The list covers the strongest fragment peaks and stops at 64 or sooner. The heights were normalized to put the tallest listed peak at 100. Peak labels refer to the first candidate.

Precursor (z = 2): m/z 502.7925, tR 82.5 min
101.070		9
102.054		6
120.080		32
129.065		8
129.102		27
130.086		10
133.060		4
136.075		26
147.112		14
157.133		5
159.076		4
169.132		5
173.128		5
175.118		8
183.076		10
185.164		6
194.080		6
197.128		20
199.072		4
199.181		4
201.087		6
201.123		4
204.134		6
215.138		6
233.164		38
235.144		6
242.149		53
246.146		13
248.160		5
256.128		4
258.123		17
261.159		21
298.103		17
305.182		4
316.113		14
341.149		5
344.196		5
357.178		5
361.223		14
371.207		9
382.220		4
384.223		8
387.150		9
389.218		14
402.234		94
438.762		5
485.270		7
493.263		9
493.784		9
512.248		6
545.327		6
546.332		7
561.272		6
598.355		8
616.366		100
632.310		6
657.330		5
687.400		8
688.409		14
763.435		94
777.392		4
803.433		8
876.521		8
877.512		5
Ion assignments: 147.112 (y1), 248.160 (y2), 305.182 (y3), 402.234 (y4), 616.366 (y6), 763.435 (y7), 382.220 (y7++), 876.521 (y8), 438.762 (y8++), 129.065 (b2), 242.149 (b3), 389.218 (b4), 129.102 (y1-H2O), 130.086 (y1-NH3), 384.223 (y4-H2O), 485.270 (y5-H2O), 598.355 (y6-H2O), 371.207 (b4-H2O), 101.070 (a2), 361.223 (a4), 493.784 (precursor-H2O++), 159.076 (int(GT)), 197.128 (int(IT-H2O)), 215.138 (int(IT)), 233.164 (int(LF-CO)), 256.128 (int(TPG)), 261.159 (int(LF)), 357.178 (int(TPGT)), 120.080 (Imm-F)
Candidates:
* GALFITPGTK (very strong, 99%)
PTMs: none
Molecular formula: C47H77N11O13
Calculated monoisotopic mass: 1003.5702 Da
Mass error: +0.2 ppm
Explained intensity: 70%
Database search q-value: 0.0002
Protein match: Large ribosomal subunit assembly factor BipA (typA, C0D125)
Species: [Clostridium] asparagiforme
Measured neutral mass: 1003.570 Da
Residues whose order the peaks leave open: G1-A2, I5-T6

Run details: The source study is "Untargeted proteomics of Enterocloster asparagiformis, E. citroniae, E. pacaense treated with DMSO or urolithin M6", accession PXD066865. Sample conditions: material: cell lysate; treatment: vehicle (DMSO); time: 4 h. Protease used: trypsin. Data were collected on Orbitrap Fusion.